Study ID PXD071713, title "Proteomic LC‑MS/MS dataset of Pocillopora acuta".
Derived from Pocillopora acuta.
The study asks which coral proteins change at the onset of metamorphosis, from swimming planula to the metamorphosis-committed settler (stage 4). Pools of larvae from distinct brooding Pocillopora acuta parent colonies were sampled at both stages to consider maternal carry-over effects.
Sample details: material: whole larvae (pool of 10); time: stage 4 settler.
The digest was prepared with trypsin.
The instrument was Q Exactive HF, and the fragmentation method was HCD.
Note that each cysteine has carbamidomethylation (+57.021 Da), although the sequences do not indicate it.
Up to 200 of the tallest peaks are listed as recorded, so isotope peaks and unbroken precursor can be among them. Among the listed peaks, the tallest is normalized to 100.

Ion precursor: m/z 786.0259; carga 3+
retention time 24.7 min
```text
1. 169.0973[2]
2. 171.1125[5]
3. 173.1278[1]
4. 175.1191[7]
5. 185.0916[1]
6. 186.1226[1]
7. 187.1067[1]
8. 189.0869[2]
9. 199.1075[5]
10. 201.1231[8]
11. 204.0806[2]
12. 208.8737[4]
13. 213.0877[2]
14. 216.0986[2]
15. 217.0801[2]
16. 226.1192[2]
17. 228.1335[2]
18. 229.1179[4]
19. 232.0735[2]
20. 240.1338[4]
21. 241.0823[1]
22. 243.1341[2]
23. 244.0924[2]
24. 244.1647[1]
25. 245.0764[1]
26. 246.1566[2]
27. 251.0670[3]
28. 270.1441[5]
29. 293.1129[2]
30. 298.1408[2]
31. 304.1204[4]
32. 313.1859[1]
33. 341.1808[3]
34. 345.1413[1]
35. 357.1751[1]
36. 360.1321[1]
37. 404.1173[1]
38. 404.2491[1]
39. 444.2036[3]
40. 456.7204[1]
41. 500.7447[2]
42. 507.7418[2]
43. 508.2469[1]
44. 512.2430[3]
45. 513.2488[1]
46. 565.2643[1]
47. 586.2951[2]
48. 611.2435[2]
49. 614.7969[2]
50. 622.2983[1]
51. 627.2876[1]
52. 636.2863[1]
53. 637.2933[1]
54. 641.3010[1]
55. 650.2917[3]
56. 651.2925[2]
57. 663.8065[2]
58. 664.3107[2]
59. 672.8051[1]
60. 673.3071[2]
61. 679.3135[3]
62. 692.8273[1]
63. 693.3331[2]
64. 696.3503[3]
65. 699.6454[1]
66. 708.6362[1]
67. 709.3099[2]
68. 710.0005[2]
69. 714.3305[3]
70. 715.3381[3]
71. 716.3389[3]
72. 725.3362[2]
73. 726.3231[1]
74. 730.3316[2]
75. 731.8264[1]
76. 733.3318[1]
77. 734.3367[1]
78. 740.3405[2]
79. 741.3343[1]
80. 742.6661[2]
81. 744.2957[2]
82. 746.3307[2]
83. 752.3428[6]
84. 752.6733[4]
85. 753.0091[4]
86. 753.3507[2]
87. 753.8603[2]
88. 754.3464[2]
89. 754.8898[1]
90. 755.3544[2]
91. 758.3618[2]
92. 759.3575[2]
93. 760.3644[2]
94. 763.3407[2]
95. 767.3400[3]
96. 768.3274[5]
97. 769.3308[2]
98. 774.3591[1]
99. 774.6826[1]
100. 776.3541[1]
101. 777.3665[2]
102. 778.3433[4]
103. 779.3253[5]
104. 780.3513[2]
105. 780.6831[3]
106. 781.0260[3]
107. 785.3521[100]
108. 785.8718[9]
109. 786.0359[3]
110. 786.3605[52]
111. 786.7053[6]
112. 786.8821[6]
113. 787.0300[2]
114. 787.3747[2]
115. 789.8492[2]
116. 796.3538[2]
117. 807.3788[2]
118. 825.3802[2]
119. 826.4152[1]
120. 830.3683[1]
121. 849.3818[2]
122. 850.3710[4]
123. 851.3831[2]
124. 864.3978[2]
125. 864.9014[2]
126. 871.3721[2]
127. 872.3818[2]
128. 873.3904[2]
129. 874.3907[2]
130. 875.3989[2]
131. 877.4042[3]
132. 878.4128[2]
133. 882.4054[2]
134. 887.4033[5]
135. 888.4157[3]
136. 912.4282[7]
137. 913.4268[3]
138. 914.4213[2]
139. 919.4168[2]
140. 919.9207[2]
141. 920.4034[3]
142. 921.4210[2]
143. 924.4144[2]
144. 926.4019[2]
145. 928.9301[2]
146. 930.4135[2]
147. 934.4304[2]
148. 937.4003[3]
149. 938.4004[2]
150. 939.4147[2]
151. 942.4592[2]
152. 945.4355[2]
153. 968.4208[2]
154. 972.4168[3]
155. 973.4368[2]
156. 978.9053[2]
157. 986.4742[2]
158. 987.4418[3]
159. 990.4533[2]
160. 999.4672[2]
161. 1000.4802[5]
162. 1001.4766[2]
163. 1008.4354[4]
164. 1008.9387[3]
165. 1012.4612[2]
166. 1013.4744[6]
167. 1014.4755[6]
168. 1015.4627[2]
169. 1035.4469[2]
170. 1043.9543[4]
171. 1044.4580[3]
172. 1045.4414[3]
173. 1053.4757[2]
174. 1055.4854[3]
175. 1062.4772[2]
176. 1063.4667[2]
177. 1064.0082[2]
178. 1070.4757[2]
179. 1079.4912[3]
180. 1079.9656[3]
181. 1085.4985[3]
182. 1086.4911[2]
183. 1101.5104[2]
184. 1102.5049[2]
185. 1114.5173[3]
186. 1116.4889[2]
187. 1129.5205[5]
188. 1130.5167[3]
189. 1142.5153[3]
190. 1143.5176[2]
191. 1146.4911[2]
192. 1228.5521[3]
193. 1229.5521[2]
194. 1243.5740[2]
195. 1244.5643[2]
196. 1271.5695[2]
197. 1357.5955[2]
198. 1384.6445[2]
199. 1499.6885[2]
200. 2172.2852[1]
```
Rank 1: TPAACQDIDLEGAHVHEHGGEL
Est. probability: 99%
Close rivals: none
Calculated mass: 2355.0550 Da
Precursor mass error: +0.4 ppm
Share of listed intensity explained: 20%
Cleavages seen: 15 of 21
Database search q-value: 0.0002
Source protein: Glucosidase 2 subunit beta (pdam_00002283, A0A3M6TFN7)
Observed mass: 2355.056 Da
Residues whose order the peaks leave open: C5-Q6, H16-E17, H18-L22
Ion assignments: a2+ (171.11) | b2+ (199.11) | internal PAA (240.13) | y2-H2O+ (243.13) | internal GGE (244.09) | b3+ (270.14) | a4+ (313.19) | b4+ (341.18) | y4-H2O+ (357.18) | y9++ (507.74) | y9++ M+1 (508.25) | y5+ (512.24) | y5+ M+1 (513.25) | y12-H2O++ (627.29) | y12++ (636.29) | y13++ (692.83) | y13++ M+1 (693.33) | b14-NH3++ (731.83) | b14++ (740.34) | y14-H2O++ (741.33) | b7+ (744.30) | y21+++ (752.34) | y21+++ M+1 (752.67) | y21+++ M+2 (753.01) | y7+ (778.34) | precursor-NH3+++ (780.35) | precursor-NH3+++ M+1 (780.68) | b15++ (789.85) | b16-H2O++ (849.38) | y16++ (864.40) | y16++ M+1 (864.90) | y8+ (877.40) | y8+ M+1 (878.41) | y17-H2O++ (919.42) | y17-H2O++ M+1 (919.92) | b9+ (972.42) | y18++ (1008.44) | y18++ M+1 (1008.94) | y19-NH3++ (1035.45) | y19++ (1043.95) | y19++ M+1 (1044.46) | y20-H2O++ (1070.48) | y20++ (1079.49) | b10+ (1085.50) | y11+ (1142.52) | y11+ M+1 (1143.52) | b12+ (1271.57) | y13+ (1384.64) | y14+ (1499.69)
Probable second peptide in the scan: CAQLREELENTTSEYEKEK [z=3] - b2+ (232.07) | b3+ (360.13) | y3+ (404.25) | y5+ (696.35) | b6+ (758.36) | b7+ (887.40) | y7+ (912.43) | b8+ (1000.48) | y8+ (1013.47) | y9+ (1114.52) | b9+ (1129.52) | b10+ (1243.57)